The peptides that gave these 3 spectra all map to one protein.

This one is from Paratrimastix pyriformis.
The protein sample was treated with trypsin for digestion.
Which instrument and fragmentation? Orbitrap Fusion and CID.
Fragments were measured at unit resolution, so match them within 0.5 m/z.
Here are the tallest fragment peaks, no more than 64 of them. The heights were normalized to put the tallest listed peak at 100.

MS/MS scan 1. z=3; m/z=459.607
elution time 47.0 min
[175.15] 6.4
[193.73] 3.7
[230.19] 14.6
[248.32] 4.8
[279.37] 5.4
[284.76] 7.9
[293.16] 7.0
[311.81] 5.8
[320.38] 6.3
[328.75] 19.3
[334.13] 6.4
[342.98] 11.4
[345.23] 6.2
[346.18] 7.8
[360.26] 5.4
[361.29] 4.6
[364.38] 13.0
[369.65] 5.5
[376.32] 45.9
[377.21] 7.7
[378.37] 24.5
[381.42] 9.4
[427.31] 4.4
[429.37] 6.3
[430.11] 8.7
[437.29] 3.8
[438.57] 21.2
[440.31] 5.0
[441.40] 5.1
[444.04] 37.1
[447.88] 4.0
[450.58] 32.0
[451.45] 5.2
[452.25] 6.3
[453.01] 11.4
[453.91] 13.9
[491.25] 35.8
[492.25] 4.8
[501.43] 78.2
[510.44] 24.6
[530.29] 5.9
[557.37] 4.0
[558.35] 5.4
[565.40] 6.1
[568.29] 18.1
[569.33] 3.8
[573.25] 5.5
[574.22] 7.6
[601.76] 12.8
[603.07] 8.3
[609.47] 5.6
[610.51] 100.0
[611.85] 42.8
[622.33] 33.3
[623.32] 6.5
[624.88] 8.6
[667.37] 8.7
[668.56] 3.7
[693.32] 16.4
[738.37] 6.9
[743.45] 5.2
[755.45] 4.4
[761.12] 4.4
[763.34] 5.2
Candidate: (+229.16)-RAQVAMDK(+229.16) [99%]
Peaks accounted for:
- 342.98: b4 2+
- 376.32: y1
- 377.21: y1 isotope
- 378.37: b5 2+
- 429.37: a2
- 444.04: b6 2+
- 453.91: precursor-H2O 3+
- 491.25: y2
- 492.25: y2 isotope
- 501.43: b7 2+
- 557.37: a3
- 568.29: b3-NH3
- 569.33: b3-NH3 isotope
- 622.33: y3
- 623.32: y3 isotope
- 693.32: y4
- 755.45: b5

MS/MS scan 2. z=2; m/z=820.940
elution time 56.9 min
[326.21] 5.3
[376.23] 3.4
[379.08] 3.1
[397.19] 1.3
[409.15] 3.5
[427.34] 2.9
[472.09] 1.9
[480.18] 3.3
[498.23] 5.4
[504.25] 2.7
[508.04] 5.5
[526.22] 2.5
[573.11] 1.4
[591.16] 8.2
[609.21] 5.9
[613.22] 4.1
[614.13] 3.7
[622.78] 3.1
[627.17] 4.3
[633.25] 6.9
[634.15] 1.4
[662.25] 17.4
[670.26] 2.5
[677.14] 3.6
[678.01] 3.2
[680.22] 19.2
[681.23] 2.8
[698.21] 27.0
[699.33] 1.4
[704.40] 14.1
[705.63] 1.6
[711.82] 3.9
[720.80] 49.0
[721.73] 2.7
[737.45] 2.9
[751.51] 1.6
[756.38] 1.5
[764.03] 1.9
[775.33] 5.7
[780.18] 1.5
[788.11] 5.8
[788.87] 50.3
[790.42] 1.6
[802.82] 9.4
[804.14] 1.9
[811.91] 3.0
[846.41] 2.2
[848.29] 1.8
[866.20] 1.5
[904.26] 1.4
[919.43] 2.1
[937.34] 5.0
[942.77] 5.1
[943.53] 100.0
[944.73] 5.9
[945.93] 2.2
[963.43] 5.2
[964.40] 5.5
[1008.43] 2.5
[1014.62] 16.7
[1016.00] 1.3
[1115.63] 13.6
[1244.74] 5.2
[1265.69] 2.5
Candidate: EAPVETAPAAAEQK(+229.16) [99%]
Peaks accounted for:
- 376.23: y1
- 379.08: b4-H2O
- 498.23: a5
- 504.25: y2
- 526.22: b5
- 609.21: b6-H2O
- 622.78: y10 2+
- 627.17: b6
- 633.25: y3
- 634.15: y3 isotope
- 670.26: a7
- 680.22: b7-H2O
- 681.23: b7-H2O isotope
- 698.21: b7
- 699.33: b7 isotope
- 704.40: y4
- 720.80: y12 2+
- 775.33: y5
- 811.91: precursor-H2O 2+
- 846.41: y6
- 919.43: b10-H2O
- 937.34: b10
- 943.53: y7
- 1008.43: b11
- 1014.62: y8
- 1115.63: y9
- 1244.74: y10
- 1265.69: b13

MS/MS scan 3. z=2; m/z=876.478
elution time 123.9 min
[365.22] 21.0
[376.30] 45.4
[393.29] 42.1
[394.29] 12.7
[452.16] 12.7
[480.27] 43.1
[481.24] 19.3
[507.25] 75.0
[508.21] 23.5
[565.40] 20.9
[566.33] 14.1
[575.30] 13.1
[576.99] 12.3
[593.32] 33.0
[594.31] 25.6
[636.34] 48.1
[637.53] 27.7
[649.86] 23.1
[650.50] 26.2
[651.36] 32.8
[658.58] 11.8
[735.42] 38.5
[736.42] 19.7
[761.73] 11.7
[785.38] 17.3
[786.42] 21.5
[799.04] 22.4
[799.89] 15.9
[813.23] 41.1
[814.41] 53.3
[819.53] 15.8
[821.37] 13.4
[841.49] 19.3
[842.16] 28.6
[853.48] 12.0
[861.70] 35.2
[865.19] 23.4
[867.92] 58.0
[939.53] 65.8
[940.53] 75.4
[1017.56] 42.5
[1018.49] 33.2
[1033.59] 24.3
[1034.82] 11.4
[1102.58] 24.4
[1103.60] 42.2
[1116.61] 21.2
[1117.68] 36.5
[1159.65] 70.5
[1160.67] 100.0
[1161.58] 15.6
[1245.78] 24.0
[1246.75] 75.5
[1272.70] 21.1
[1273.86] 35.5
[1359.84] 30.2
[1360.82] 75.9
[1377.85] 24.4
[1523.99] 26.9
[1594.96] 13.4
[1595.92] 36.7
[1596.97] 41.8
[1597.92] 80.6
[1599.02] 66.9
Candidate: (+229.16)-YSLGYGFVEMK(+229.16) [99%]
Peaks accounted for:
- 365.22: a1
- 376.30: y1
- 393.29: b1
- 394.29: b1 isotope
- 452.16: a2
- 480.27: b2
- 507.25: y2
- 508.21: y2 isotope
- 565.40: a3
- 575.30: b3-H2O
- 593.32: b3
- 636.34: y3
- 650.50: b4
- 735.42: y4
- 736.42: y4 isotope
- 939.53: y6
- 1017.56: b7
- 1018.49: b7 isotope
- 1102.58: y7
- 1116.61: b8
- 1159.65: y8
- 1245.78: b9
- 1272.70: y9
- 1359.84: y10

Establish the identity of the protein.
Glycine-rich RNA binding protein (PAPYR_9071, A0ABQ8U990).

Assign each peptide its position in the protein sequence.
YSLGYGFVEMK (323-333), RAQVAMDK (340-347), EAPVETAPAAAEQK (532-545).

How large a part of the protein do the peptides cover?
Sequence coverage is 6% (33 of 547 residues).